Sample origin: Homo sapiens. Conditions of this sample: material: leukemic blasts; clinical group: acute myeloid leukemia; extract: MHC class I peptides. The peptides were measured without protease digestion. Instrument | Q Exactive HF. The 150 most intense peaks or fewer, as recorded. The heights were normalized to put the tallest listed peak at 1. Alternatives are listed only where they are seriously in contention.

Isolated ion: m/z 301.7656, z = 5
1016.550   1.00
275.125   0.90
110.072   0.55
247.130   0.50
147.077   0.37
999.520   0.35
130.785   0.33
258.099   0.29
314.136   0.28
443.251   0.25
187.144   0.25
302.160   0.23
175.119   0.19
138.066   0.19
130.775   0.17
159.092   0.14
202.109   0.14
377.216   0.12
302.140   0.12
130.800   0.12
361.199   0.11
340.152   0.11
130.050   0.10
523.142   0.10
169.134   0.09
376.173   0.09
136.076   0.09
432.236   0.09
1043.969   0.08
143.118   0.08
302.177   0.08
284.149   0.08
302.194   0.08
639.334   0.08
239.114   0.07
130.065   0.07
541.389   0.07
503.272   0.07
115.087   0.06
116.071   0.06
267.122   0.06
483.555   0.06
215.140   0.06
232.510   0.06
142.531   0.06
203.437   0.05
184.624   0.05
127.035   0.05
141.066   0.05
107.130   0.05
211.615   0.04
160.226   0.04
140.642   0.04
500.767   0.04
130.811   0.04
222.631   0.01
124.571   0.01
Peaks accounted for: 175.119: y1 +R, 361.199: y2 +W, 432.236: y3 +A, 503.272: y4 +A, 1016.550: y9, 377.216: y10^3+ +I, 275.125: b2 +HH, 138.066: b2^2+, 376.173: b3 +T, 999.520: y9-17, 247.130: a2, 187.144: internal TI-28, 215.140: internal TI, 239.114: internal HT, 110.072: H immonium, 159.092: W immonium
Rank 1: HHTIGGSRRAAWR 0.99
PTMs: none | Molecular formula: C64H101N27O16 | Explained intensity: 52% | Bond coverage: 7 of 12 | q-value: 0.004 | Organism: Homo sapiens